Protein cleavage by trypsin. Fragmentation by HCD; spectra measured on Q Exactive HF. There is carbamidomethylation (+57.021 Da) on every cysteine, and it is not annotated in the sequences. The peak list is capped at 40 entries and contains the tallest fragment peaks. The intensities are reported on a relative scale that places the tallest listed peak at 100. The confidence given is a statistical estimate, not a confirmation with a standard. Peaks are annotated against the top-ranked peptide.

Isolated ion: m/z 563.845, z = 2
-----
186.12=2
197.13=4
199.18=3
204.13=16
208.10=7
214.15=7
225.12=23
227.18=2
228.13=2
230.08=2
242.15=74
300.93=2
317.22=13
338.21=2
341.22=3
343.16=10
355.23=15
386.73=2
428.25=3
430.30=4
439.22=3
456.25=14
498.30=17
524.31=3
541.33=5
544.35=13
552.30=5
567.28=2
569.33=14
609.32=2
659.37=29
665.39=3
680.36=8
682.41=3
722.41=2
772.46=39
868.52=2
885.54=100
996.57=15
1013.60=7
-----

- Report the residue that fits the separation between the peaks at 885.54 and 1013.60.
  Delta = 128.06; match: glutamine (Q) (residue mass 128.06).

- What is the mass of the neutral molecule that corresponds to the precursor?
  A neutral mass of 1125.675 Da follows from (m/z − 1.00728) × 2.

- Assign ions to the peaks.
  y2-18 = 186.12, int LI-28 = 199.18, y2 = 204.13, a2 = 214.15, b2-17 = 225.12, int LI = 227.18, int NL = 228.13, int DN = 230.08, b2 = 242.15, y3 = 317.22, b3-17 = 338.21, int NLL = 341.22, int IDN = 343.16, b3 = 355.23, y7(2+) = 386.73, y4 = 430.30, int LIDN = 456.25, y9-18(2+) = 498.30, y5 = 544.35, y6 = 659.37, b6-17 = 680.36, y7 = 772.46, y8-17 = 868.52, y8 = 885.54, y9-17 = 996.57, y9 = 1013.60

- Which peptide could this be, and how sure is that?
  - IQLIDNLLGK: confident

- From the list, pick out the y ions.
  y2, y3, y4, y5, y6, y7, y8 and y9.

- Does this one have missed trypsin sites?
  None.